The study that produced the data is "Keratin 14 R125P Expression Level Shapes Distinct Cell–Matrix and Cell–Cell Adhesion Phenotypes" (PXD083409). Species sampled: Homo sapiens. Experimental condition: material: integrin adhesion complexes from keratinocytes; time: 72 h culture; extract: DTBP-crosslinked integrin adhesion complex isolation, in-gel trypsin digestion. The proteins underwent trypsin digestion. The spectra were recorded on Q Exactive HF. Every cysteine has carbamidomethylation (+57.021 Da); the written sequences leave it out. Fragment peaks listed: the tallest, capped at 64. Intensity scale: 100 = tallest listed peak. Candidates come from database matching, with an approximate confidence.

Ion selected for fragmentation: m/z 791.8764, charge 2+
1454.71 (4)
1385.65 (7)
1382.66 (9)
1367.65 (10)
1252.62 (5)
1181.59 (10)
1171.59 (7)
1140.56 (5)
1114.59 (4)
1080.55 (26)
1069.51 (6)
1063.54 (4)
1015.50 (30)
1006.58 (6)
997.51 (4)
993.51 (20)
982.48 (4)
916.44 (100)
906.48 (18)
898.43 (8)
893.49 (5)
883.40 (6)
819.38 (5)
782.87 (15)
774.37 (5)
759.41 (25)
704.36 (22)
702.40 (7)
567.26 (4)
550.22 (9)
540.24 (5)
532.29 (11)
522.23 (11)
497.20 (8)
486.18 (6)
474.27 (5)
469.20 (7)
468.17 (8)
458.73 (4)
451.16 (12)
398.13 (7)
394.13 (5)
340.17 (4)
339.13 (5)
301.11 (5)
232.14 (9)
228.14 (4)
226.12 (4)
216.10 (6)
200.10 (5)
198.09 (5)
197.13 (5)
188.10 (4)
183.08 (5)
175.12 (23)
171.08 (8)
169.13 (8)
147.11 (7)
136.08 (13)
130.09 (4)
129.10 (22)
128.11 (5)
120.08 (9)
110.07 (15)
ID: QSS(fo)ATSSFGGLGGGSVR [strong, 90%]
Modifications: formylation on S3 | Formula: C64H103N21O26 | Monoisotopic mass: 1581.7383 Da | Precursor error: -0.0 ppm | Matched intensity: 32% | Bond coverage: 11 of 16 | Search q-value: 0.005 | Protein match: Keratin, type I cytoskeletal 19 (KRT19, P08727) | Residues: 8-24 | Residues the ladder does not order: G10-L11, G12-V16
Peak annotations:
y12	1080.55
y9	759.41
y1	175.12
y11	993.51
y10	906.48
precursor-H2O²⁺	782.87
y6	532.29
y13	1181.59
y15	1367.65
imm F	120.08
y8	702.40
b5-NH3	486.18
b2	216.10
y14	1252.62
b2-H2O	198.09
y16	1454.71
int(GGL)	228.14
a2	188.10